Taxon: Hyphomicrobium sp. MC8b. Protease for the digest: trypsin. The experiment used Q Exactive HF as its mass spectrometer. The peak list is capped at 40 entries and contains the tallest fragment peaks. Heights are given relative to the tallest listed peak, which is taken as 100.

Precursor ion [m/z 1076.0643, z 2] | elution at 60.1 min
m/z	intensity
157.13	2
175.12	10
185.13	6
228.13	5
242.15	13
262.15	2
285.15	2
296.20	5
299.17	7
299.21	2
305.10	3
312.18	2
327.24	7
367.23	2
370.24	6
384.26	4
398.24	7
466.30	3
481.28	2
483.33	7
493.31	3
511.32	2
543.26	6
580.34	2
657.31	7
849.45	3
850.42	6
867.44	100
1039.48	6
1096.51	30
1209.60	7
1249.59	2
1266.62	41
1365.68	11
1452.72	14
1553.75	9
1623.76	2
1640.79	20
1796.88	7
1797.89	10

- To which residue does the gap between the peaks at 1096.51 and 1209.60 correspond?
  With a residue mass of 113.08, leucine or isoleucine (L/I) matches the gap of 113.09.

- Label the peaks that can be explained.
  175.12 (y1) | 312.18 (y2) | 543.26 (y5) | 657.31 (y6) | 867.44 (y8) | 1039.48 (y10) | 1096.51 (y11) | 1209.60 (y12) | 1266.62 (y13) | 1365.68 (y14) | 1452.72 (y15) | 1640.79 (y17) | 1796.88 (y19) | 185.13 (b2) | 242.15 (b3) | 511.32 (b6) | 850.42 (y8-NH3) | 1249.59 (y13-NH3) | 1623.76 (y17-NH3) | 493.31 (b6-H2O) | 580.34 (b7-H2O) | 157.13 (a2) | 483.33 (a6) | 228.13 (int(IN)) | 285.15 (int(ING)) | 1797.89 (y19 isotope)

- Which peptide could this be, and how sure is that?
  ALGIGVSTSVGIGGDPINGSSHR (near certain, 99%)

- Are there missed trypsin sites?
  None were missed.